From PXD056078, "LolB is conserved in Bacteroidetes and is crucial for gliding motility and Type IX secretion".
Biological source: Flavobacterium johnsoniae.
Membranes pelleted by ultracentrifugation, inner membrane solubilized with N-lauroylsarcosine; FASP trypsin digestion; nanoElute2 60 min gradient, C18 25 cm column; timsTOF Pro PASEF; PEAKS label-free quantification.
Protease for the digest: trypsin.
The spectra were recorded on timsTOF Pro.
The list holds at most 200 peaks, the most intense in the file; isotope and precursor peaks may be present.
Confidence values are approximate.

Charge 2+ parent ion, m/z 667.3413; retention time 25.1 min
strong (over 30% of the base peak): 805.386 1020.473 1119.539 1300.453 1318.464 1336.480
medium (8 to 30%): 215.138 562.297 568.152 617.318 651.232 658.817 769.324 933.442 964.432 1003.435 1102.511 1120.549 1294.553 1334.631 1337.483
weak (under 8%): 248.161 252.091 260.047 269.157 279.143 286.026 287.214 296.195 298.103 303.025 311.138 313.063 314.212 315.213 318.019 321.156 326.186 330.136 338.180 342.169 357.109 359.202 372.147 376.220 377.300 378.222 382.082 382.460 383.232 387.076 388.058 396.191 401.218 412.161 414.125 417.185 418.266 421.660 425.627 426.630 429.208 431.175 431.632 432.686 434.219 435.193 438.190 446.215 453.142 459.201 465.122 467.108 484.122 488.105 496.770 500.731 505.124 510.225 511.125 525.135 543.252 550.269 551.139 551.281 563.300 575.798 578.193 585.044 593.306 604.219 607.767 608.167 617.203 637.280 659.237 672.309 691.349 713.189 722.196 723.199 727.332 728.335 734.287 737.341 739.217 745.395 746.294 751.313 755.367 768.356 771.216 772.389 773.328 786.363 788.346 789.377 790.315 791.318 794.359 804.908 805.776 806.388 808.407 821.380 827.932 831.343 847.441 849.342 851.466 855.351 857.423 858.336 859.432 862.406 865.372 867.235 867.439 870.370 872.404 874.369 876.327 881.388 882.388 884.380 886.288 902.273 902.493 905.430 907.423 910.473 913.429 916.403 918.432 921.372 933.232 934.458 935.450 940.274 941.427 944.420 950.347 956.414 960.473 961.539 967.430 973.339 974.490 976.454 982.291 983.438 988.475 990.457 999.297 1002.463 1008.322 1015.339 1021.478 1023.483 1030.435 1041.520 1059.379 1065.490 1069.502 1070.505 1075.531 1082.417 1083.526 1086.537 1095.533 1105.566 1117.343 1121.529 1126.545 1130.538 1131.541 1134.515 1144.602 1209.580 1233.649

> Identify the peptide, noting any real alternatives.
TLVSQNEWQTK (confident, 99%)

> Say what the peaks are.
215.138 (b2) | 248.161 (y2) | 296.195 (b3-18) | 314.212 (b3) | 315.213 (b3 M+1) | 376.220 (y3) | 383.232 (b4-18) | 429.208 (VSQN internal) | 551.281 (y9-18^2) | 562.297 (y4) | 563.300 (y4 M+1) | 658.817 (prec-17^2) | 691.349 (y5) | 755.367 (b7-17) | 772.389 (b7) | 788.346 (y6-17) | 805.386 (y6) | 806.388 (y6 M+1) | 916.403 (y7-17) | 933.442 (y7) | 941.427 (b8-17) | 1002.463 (y8-18) | 1003.435 (y8-17) | 1020.473 (y8) | 1021.478 (y8 M+1) | 1069.502 (b9-17) | 1070.505 (b9-17 M+1) | 1086.537 (b9) | 1102.511 (y9-17) | 1119.539 (y9) | 1120.549 (y9 M+1)

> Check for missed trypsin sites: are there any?
None.

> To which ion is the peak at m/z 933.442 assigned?
mz=933.442; ion=y7; description=the last 7 residues (QNEWQTK), charge 1+